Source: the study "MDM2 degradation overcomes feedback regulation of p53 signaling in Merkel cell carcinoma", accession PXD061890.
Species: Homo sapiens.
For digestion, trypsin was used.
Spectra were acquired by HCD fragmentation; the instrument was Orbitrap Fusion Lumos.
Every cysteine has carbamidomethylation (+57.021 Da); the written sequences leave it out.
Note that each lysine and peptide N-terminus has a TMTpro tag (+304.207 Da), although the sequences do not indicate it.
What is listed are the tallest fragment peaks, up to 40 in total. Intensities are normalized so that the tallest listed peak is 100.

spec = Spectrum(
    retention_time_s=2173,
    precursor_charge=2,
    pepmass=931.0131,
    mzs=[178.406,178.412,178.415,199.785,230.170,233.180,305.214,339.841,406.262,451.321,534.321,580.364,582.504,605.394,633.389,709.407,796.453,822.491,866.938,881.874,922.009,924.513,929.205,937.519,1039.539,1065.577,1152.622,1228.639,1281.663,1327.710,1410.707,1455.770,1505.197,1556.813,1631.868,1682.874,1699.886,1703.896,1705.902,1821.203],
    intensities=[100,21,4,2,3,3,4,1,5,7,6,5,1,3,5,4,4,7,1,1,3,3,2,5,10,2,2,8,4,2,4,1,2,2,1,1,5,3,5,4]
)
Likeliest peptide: TQVYQDLEEK
Posterior probability: 0.99
Modifications: only the fixed ones
Molecular formula: C70[13C]14H135N15[15N]4O27
Monoisotopic mass: 1860.0126 Da
Mass error: -0.5 ppm
Matched intensity: 36%
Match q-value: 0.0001
Organism: Homo sapiens
Ions assigned: y1 (451.32) | y2 (580.36) | y3 (709.41) | y4 (822.49) | y5 (937.52) | y6 (1065.58) | y7 (1228.64) | y8 (1327.71) | y9 (1455.77) | b1 (406.26) | b2 (534.32) | b3 (633.39) | b4 (796.45) | b5 (924.51) | b6 (1039.54) | b7 (1152.62) | b8 (1281.66) | b9 (1410.71) | a3 (605.39) | precursor-H2O++ (922.01) | cleaved tag (305.21)